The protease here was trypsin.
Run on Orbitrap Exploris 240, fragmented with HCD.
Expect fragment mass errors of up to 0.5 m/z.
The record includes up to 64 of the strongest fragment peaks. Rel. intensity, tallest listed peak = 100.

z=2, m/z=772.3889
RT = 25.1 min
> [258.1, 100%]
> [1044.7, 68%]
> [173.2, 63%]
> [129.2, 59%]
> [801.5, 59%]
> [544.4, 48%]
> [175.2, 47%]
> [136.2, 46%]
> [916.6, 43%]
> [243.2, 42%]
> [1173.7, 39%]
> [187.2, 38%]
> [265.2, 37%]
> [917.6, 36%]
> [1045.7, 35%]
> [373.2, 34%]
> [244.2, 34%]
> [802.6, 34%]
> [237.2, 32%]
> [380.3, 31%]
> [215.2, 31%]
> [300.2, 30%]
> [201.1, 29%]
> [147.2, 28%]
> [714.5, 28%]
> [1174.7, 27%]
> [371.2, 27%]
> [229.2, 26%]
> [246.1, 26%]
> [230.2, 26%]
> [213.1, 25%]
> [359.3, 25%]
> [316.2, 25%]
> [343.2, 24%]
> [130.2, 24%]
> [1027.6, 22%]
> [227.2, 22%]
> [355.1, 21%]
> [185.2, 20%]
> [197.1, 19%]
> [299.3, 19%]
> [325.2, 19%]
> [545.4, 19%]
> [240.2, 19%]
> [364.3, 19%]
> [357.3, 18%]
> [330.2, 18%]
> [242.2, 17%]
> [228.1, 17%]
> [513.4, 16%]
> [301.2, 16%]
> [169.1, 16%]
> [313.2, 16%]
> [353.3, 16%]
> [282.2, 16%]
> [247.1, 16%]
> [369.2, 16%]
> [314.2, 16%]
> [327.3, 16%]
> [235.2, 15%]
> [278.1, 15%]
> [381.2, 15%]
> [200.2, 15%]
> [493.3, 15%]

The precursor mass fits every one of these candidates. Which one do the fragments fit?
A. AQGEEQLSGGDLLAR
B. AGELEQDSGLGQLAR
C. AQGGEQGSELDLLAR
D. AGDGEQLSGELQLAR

Final answer: B, AGELEQDSGLGQLAR.

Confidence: almost certain, 99%
Ions assigned:
175.2,y1
246.1,y2
359.3,y3
544.4,y5
714.5,y7
801.5,y8
916.6,y9
1044.7,y10
1173.7,y11
129.2,b2
258.1,b3
371.2,b4
229.2,y2-NH3
1027.6,y10-NH3
240.2,b3-H2O
353.3,b4-H2O
343.2,a4
545.4,y5 M+1
802.6,y8 M+1
1045.7,y10 M+1
1174.7,y11 M+1